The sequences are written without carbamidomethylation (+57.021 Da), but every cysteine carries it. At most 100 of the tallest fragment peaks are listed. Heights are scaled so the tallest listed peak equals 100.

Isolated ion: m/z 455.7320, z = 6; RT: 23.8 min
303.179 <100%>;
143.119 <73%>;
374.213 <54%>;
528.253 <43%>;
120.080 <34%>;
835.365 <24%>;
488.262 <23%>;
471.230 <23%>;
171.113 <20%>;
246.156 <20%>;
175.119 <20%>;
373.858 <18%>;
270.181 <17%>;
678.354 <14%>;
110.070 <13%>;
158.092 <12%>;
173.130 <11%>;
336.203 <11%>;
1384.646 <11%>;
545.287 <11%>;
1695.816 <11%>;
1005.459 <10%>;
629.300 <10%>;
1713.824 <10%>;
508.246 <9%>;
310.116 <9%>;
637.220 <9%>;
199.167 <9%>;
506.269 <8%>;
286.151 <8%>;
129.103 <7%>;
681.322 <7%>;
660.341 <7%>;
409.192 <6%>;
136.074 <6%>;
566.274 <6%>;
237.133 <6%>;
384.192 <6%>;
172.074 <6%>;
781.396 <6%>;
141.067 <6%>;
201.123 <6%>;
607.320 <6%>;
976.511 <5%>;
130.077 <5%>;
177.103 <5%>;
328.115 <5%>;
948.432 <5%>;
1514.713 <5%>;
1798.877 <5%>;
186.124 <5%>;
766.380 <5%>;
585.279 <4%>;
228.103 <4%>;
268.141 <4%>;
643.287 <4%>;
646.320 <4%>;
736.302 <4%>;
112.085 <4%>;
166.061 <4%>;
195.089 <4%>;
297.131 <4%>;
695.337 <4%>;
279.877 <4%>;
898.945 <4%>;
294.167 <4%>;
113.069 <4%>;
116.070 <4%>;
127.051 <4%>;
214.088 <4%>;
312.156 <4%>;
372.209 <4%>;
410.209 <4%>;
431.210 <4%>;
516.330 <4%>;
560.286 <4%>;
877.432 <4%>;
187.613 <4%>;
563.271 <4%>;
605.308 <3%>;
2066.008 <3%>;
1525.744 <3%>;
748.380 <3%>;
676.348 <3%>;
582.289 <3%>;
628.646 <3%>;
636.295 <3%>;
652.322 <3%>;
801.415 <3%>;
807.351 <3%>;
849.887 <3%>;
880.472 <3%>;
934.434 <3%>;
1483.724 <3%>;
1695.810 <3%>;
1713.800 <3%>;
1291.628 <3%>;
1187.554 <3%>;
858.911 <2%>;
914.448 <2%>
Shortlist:
  AVVVHGDPDDLGKGGHELSLSTGNAGAR	99%
Molecular formula: C114H185N37O41
Precursor error: -1.7 ppm
Explained intensity: 60%
Backbone bonds with an ion: 14 of 27
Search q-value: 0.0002
Source protein: Superoxide dismutase [Cu-Zn] (E5676_scaffold16G003320, A0A5D3CDY4)
Residues: 115-142
Taxon: Cucumis melo
Ion assignments: 110.070 immonium H, 143.119 a(2), 158.092 y(1)-NH3, 171.113 b(2), 172.074 internal GN, 173.130 internal LS-CO, 175.119 y(1), 186.124 internal GK, 187.613 y(4)++, 195.089 internal HG, 201.123 internal LS, 237.133 internal VH, 246.156 y(2), 270.181 b(3), 286.151 y(3)-NH3, 303.179 y(3), 310.116 internal HGD, 328.115 internal DPD, 336.203 internal VVH, 374.213 y(4), 471.230 y(5)-NH3, 488.262 y(5), 528.253 y(6)-NH3, 545.287 y(6), 628.646 b(19)+++, 629.300 y(7)-NH3, 646.320 y(7), 652.322 y(20)+++, 660.341 b(7)-H2O, 676.348 y(14)-H2O++, 678.354 b(7), 898.945 b(18)++, 1005.459 b(10), 2066.008 b(21)-H2O

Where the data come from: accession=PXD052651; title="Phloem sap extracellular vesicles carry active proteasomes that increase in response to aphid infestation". The biological material was derived from Cucumis melo var. momordica. Digestion enzyme: trypsin. Acquisition instrument: TripleTOF 5600.